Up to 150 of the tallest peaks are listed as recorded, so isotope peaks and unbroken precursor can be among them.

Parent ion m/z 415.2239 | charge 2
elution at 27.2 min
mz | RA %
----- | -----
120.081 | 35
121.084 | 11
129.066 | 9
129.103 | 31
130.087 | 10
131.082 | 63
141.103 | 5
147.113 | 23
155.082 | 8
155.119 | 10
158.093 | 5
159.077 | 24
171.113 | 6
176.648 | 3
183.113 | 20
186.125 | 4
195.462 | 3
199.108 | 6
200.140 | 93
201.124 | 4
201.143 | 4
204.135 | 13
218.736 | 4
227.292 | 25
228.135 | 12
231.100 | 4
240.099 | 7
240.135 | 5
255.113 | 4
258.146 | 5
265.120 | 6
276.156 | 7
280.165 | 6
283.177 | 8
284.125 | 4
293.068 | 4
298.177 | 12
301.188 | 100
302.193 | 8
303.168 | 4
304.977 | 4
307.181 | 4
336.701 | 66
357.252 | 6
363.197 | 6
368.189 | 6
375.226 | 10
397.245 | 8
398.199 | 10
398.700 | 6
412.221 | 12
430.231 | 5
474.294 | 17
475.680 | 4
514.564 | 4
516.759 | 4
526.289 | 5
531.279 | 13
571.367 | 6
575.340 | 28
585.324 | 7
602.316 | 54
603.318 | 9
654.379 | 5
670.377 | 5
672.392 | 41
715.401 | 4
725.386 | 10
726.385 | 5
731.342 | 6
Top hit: NLATEPGK
Probability: 0.99
Modifications: none
Elemental formula: C35H60N10O13
Calculated monoisotopic mass: 828.4341 Da
Explained intensity: 41%
Bond coverage: 7 of 7
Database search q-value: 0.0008
Precursor neutral mass: 828.433 Da
Order not shown by the fragments: none
Assigned peaks: 129.103 is y1-H2O; 130.087 is y1-NH3; 147.113 is y1; 186.125 is y2-H2O; 200.140 is a2; 201.143 is a2 isotope; 204.135 is y2; 228.135 is b2; 283.177 is y3-H2O; 284.125 is int. EPG; 301.188 is y3; 302.193 is y3 isotope; 412.221 is y4-H2O; 430.231 is y4; 531.279 is y5; 602.316 is y6; 603.318 is y6 isotope; 715.401 is y7

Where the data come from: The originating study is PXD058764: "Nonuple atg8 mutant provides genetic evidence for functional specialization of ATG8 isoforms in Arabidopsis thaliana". The sample derives from Arabidopsis thaliana. Experimental condition: strain: Col-0; material: seedlings, 7-day-old; extract: streptavidin pull-down of biotinylated proteins, on-bead trypsin digest. Enzyme used for proteolysis: trypsin. The instrument in this experiment was Orbitrap Exploris 480; ions were fragmented by HCD.